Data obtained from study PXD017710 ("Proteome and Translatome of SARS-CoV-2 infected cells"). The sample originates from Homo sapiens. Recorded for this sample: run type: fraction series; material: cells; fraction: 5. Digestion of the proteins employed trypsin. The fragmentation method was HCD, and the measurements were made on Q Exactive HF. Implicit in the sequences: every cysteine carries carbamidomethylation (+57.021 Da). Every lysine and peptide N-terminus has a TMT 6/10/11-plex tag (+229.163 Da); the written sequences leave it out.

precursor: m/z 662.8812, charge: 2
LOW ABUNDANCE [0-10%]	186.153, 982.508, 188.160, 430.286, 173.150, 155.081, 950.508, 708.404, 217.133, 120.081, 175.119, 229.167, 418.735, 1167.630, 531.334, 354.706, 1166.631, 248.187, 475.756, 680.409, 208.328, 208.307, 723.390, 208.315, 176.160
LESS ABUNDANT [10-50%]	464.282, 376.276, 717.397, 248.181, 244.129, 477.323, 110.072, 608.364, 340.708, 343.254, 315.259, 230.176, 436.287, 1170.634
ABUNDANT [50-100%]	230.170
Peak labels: tag ion (230.170), y1 (376.276), b5 (717.397), y2 (477.323), y3 (608.364), b1 (343.254), a1 (315.259), y7 (982.508), b2 (430.286), b3 (531.334), y4 (723.390)
Hits:
* LSTADMTK - very high, 99%
Chemical formula: C51[13C]8H103N11[15N]2O18S; Precursor mass error: +0.4 ppm; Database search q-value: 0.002; Measured neutral mass: 1323.748 Da; Peptide ends: one end was not made by the enzyme; Stretches of unproven order: none